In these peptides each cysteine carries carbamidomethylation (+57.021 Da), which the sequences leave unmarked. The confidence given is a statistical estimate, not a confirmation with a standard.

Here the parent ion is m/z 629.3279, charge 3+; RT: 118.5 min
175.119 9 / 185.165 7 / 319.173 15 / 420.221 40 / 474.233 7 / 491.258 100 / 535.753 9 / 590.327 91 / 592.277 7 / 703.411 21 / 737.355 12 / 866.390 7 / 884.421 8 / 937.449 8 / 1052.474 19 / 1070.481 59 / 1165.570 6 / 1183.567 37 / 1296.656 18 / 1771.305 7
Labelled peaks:
175.119: y(1)
319.173: y(3)
420.221: y(4)
474.233: y(5)-NH3
491.258: y(5)
590.327: y(6)
703.411: y(7)
737.355: b(6)
884.421: b(7)
937.449: b(8)-H2O
1052.474: b(9)-H2O
1070.481: b(9)
1165.570: b(10)-H2O
1183.567: b(10)
1296.656: b(11)
Peptide matches:
* EEVEHLFADLLVATGSR	0.99
Mods: none
Molecular formula: C83H132N22O28
Theoretical neutral mass: 1884.9581 Da
Explained intensity: 93%
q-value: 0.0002
Source protein: Vitellogenin (RvY_01073-1, A0A1D1UL42)
Protein positions: 480-496

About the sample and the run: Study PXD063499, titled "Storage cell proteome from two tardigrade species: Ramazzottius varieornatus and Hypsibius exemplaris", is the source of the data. Organisms in this study: Ramazzottius varieornatus and Hypsibius exemplaris. Experimental condition: material: storage cells; treatment: starved 48 h. The proteins underwent trypsin digestion. The instrument was Orbitrap Exploris 480, and the fragmentation method was HCD.